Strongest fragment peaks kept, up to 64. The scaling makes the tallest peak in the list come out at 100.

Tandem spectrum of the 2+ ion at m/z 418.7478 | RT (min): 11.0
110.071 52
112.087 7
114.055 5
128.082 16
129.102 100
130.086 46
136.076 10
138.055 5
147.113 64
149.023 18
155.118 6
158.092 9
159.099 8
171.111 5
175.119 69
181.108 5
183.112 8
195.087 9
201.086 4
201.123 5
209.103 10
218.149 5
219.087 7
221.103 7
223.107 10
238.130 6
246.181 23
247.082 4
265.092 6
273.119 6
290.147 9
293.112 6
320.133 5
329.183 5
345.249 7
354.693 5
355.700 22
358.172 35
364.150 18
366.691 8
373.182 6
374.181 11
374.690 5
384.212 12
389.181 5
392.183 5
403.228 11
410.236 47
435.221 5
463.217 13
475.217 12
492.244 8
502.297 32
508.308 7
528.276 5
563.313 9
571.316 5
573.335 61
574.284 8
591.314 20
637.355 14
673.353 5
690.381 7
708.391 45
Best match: KAEYVVK
Match confidence: 0.99
PTMs: none
Theoretical neutral mass: 835.4804 Da
Precursor mass error: +0.8 ppm
Measured neutral mass: 835.481 Da
Order not fixed by the main ion series: none
Peak identities:
- 129.102: y1-H2O
- 130.086: y1-NH3
- 136.076: Imm-Y
- 147.113: y1
- 183.112: b2-NH3
- 246.181: y2
- 329.183: b3
- 345.249: y3
- 364.150: internal AEY
- 392.183: internal EYV
- 410.236: precursor-NH3²⁺
- 463.217: internal AEYV
- 475.217: b4-NH3
- 492.244: b4
- 508.308: y4
- 574.284: b5-NH3
- 591.314: b5
- 637.355: y5
- 673.353: b6-NH3
- 690.381: b6
- 708.391: y6

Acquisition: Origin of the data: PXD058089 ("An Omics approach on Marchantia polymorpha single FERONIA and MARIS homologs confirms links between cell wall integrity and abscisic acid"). Organism of origin: Marchantia polymorpha. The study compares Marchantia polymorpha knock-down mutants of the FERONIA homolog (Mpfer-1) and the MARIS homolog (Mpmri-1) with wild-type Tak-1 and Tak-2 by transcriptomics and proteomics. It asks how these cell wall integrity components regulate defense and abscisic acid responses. Protein cleavage by trypsin. The instrument was Q Exactive Plus, and the fragmentation method was HCD.